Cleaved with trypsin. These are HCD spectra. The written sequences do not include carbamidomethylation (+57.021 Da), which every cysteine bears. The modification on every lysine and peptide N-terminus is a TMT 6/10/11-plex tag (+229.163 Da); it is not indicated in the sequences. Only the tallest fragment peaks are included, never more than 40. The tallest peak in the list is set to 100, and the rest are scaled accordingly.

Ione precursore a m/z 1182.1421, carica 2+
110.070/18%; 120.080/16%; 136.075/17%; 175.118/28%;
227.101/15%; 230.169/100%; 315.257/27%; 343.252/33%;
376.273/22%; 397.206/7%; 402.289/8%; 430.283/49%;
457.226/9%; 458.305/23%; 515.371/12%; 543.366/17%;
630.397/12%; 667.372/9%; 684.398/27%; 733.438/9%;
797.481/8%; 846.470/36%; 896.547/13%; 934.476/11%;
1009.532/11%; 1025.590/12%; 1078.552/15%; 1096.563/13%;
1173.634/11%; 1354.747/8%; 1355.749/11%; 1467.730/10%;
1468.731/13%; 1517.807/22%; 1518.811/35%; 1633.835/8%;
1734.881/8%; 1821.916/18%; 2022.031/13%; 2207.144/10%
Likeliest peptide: LSISTDYSLEEVLPELGIR
Match confidence: very strong, 99%
PTMs: only the fixed ones | Chemical formula: C103[13C]4H176N23[15N]O35 | Share of listed intensity explained: 81% | Backbone bonds with an ion: 13 of 18 | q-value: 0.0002 | Observed mass: 2362.270 Da
Marked peaks: imm. Y (136.075), y1 (175.118), int. PE (227.101), whole tag (230.169), a1 (315.257), b1 (343.252), int. PELG (397.206), a2 (402.289), b2 (430.283), y4 (458.305), a3 (515.371), b3 (543.366), b4 (630.397), y6-NH3 (667.372), y6 (684.398), y7 (797.481), b6 (846.470), y8 (896.547), b7 (1009.532), y9 (1025.590), b8-H2O (1078.552), b8 (1096.563), precursor-NH3++ (1173.634), y12 (1354.747), y12 M+1 (1355.749), b11 (1467.730), b11 M+1 (1468.731), y13 (1517.807), y13 M+1 (1518.811)